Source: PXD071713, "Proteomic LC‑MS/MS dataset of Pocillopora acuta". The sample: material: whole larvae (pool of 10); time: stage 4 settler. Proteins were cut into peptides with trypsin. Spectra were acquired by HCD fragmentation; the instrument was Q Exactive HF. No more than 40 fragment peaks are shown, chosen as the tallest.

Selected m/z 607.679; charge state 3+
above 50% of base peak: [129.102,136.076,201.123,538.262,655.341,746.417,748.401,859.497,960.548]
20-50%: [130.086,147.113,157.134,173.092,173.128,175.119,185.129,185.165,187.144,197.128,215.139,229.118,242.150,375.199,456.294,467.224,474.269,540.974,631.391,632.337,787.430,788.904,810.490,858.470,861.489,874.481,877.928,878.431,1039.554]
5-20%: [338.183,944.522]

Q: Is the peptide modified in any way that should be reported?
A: Nope.

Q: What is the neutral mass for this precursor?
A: The value is 1820.015 Da, the product of (m/z − 1.00728) and 3.

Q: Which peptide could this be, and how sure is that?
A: SIHEAPLLTLDTNLRK
Assignment confidence: 0.99

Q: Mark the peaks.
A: 147.11 = y1, 631.39 = y5, 746.42 = y6, 859.50 = y7, 960.55 = y8, 540.97 = y14 3+, 201.12 = b2, 338.18 = b3, 467.22 = b4, 538.26 = b5, 748.40 = b7, 861.49 = b8, 129.10 = y1-H2O, 130.09 = y1-NH3, 944.52 = b9-H2O, 173.13 = a2, 187.14 = int LT-CO, 197.13 = int LT-H2O, 215.14 = int LT, 229.12 = int LD